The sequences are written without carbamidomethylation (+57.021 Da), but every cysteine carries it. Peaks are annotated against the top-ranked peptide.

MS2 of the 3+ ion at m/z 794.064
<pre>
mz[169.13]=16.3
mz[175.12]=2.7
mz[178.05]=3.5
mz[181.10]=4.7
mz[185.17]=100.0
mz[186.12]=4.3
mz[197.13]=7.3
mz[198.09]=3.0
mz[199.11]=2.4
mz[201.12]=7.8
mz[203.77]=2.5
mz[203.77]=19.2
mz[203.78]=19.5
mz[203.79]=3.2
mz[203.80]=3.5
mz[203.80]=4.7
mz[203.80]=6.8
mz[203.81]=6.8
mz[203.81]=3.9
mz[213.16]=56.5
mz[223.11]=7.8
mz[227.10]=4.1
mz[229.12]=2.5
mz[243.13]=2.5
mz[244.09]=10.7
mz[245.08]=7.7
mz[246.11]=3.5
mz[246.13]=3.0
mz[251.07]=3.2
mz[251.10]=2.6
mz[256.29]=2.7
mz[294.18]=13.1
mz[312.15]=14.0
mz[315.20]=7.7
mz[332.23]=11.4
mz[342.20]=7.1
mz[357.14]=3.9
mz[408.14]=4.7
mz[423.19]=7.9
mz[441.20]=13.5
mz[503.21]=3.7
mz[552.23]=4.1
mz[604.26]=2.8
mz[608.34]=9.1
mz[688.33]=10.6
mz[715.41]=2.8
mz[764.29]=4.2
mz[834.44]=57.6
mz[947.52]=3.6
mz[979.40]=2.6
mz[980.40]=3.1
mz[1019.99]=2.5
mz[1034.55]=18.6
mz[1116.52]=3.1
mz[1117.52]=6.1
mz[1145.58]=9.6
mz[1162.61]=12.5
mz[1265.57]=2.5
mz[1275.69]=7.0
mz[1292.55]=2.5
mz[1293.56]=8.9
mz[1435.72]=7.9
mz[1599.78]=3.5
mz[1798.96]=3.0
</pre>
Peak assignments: y3 +GKK = 332.23 | y5 +FE = 608.34 | y7 +PE = 834.44 | y8 +L = 947.52 | y9 +S = 1034.55 | y10 +Q = 1162.61 | y11 +I = 1275.69 | y12 +C = 1435.72 | y17(2+) = 1019.99 | b2 +LV = 213.16 | b3 +E = 342.20 | y10-NH3 = 1145.58 | a2 = 185.17 | internal-PV-CO = 169.13 | internal-GK = 186.12 | internal-PV = 197.13 | internal-EP-CO = 199.11 | internal-SL = 201.12 | internal-EP = 227.10 | internal-VE = 229.12 | internal-DE = 245.08 | internal-PVD = 312.15 | internal-DEY = 408.14 | internal-EPVD = 441.20 | internal-PEFE = 503.21 | internal-PVDEY = 604.26 | internal-PEFEGK = 688.33 | internal-PVDEYC = 764.29
Proposed peptides:
1. LVEPVDEYCIQSLPEFEGKK, very strong, 99%
Mods: only the fixed ones; Molecular formula: C107H166N24O35S; Calculated monoisotopic mass: 2379.1668 Da; Intensity explained: 68%; Cleavages seen: 10 of 19; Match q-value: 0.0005; Observed mass: 2379.170 Da

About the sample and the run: The protease used was trypsin. Spectra from Q Exactive.